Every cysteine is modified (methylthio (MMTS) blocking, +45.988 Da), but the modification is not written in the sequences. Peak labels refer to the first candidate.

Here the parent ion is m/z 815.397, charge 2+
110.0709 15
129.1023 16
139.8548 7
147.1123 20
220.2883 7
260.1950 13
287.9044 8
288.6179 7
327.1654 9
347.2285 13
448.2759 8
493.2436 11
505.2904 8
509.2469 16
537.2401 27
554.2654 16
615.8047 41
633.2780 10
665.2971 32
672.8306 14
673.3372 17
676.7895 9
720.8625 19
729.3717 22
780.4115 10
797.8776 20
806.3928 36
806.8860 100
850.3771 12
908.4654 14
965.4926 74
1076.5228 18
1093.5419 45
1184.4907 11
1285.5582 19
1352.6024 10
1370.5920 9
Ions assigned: 147.1123 y(1) | 260.1950 y(2) | 347.2285 y(3) | 448.2759 y(4) | 505.2904 y(5) | 780.4115 y(8) | 908.4654 y(10) | 965.4926 y(11) | 1093.5419 y(12) | 615.8047 y(13)^2 | 672.8306 y(14)^2 | 729.3717 y(15)^2 | 537.2401 b(5) | 665.2971 b(6) | 850.3771 b(9) | 1370.5920 b(15) | 129.1023 y(1)-H2O | 1076.5228 y(12)-NH3 | 720.8625 y(15)-NH3^2 | 633.2780 b(14)-H2O^2 | 676.7895 b(15)-H2O^2 | 509.2469 a(5) | 806.3928 precursor-H2O^2 | 806.8860 precursor-NH3^2 | 110.0709 imm. H | 673.3372 y(14)^2 iso1
Best hit: GDLNHQGGASTSGTSLK
Probability correct: 99%
Close rivals: n/a
PTMs: none
Chemical formula: C65H108N22O27
Theoretical neutral mass: 1628.7754 Da
Bonds covered: 12 of 16
Taxon: Rattus norvegicus
Measured neutral mass: 1628.779 Da

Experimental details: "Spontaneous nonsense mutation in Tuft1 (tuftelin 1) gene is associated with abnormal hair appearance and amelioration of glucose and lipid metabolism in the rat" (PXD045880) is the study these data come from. The sample was sourced from Rattus norvegicus. Liver powder solubilised in 1% SDS, reduced with TCEP, alkylated with MMTS, SP4 cleanup, Lys-C/trypsin digestion, C18 desalting; 50 cm C18 nanoLC, 120 min gradient, Orbitrap Exploris 480 DDA with FAIMS (-40/-60 V). The sample: strain: BXH6 recombinant inbred; material: liver; genotype: wild type. Digested with trypsin. Acquired on Orbitrap Exploris 480 with HCD.